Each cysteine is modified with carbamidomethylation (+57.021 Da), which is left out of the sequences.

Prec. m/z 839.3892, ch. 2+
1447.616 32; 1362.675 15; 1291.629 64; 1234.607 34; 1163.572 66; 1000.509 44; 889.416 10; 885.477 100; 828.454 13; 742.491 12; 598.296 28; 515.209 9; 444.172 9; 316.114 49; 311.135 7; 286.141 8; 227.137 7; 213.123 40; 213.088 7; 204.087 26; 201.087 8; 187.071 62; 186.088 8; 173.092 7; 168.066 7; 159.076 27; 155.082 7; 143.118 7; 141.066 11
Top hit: GEEAGAYDGPRTADGIV
Estimated probability: 99%
PTMs: none
Chemical formula: C70H108N20O28
Calculated monoisotopic mass: 1676.7642 Da
Precursor mass error: -0.2 ppm
Intensity explained: 80%
Cleavages seen: 9 of 16
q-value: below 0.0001
Source protein: Protein disulfide-isomerase A3 (Pdia3, P27773)
Position in protein: 109-125
Taxon: Mus musculus
Observed mass: 1676.764 Da
Residues whose order the peaks leave open: G1-E2, P10-G15, I16-V17
Marked peaks: internal GP at 155.08 | a2 at 159.08 | internal TA at 173.09 | b2 at 187.07 | internal EA at 201.09 | internal DGI at 286.14 | b3 at 316.11 | b5 at 444.17 | b6 at 515.21 | internal PRTADG at 598.30 | y8 at 828.45 | y9 at 885.48 | y10 at 1000.51 | y11 at 1163.57 | y12 at 1234.61 | y13 at 1291.63 | y14 at 1362.68 | b15 at 1447.62

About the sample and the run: The study identifies MHC class II peptides from Francisella tularensis presented by mouse bone marrow-derived dendritic cells infected with the LVS strain or its dsbA deletion mutant, with lipopolysaccharide-stimulated uninfected cells as controls. It also compares the proteomes of in vitro cultured LVS and LVS dsbA mutant bacteria by label-free quantitation. No protease step here; the peptides were measured undigested. Acquired on Q Exactive.